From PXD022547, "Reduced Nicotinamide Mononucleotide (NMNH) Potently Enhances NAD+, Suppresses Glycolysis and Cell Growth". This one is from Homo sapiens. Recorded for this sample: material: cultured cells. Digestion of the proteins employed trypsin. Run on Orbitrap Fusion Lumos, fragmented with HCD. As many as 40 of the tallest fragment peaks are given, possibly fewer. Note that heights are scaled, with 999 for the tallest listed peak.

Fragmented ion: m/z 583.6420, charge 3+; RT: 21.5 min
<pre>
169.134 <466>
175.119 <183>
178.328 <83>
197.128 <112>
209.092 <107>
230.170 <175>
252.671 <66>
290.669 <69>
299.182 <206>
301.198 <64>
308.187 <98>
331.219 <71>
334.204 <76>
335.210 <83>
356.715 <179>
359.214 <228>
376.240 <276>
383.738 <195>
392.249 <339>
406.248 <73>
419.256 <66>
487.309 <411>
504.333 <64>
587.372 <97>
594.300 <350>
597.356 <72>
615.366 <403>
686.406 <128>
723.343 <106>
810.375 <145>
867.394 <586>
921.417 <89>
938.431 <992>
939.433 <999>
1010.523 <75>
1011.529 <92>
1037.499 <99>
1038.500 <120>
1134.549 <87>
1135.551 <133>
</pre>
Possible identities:
1. EK[+229.1629]QPVAGSEGAQYR	good
Modifications: a TMT 6/10/11-plex tag on K2
Chemical formula: C72[13C]4H122N21[15N]O25
Monoisotopic mass: 1747.9056 Da
Mass error: -0.8 ppm
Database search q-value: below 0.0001
Taxon: Homo sapiens
Neutral mass: 1747.904 Da
Stretches of unproven order: E1-K2, G10-Y13
Interpreted peaks: [(169.134, "PV-CO internal"), (175.119, "y1"), (197.128, "PV internal"), (230.170, "whole tag"), (299.182, "b3-H2O++"), (308.187, "b3++"), (356.715, "b4++"), (406.248, "b5++"), (487.309, "b2"), (587.372, "a3"), (594.300, "y5"), (597.356, "b3-H2O"), (615.366, "b3"), (723.343, "y6"), (810.375, "y7"), (867.394, "y8"), (938.431, "y9"), (939.433, "y9 isotope"), (1037.499, "y10"), (1038.500, "y10 isotope"), (1134.549, "y11")]